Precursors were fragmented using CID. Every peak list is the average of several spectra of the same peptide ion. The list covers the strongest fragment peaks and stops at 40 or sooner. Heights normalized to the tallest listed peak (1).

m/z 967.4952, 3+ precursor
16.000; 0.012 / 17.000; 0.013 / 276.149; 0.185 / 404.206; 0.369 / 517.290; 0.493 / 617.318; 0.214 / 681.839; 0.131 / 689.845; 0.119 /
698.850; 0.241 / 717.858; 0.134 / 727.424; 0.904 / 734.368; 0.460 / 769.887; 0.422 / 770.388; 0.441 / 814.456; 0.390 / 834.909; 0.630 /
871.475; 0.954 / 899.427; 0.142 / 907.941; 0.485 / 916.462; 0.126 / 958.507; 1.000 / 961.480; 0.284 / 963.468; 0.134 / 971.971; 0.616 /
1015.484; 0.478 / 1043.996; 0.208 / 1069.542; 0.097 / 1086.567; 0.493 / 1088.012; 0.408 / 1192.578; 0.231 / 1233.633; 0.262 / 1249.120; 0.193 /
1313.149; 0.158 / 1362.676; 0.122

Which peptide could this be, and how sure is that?
LPC(+57.02)VGDKEPLSSLAAEFQSGSPILQEK
P(correct): 98%

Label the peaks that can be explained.
y9 958.507, y8 871.475, y6 727.424, b18^2 971.971, y4 517.290, y10 1086.567, b17^2 907.941, b19^2 1015.484, b14^2 734.368, b15^2 iso1 770.388, b15^2 769.887, y7 814.456, y3 404.206, p-H2O^3 961.480, y11 1233.633, b13^2 698.850, b23^2 1192.578, y11^2 617.318, b20^2 1043.996, b24^2 1249.120, y2 276.149, b25^2 1313.149, y12^2 681.839, y12 1362.676, b13-H2O^2 689.845, y10-NH3 1069.542

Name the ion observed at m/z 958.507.
The peak at m/z 958.507 is assigned to y9, which represents the last 9 residues (SGSPILQEK), charge 1+.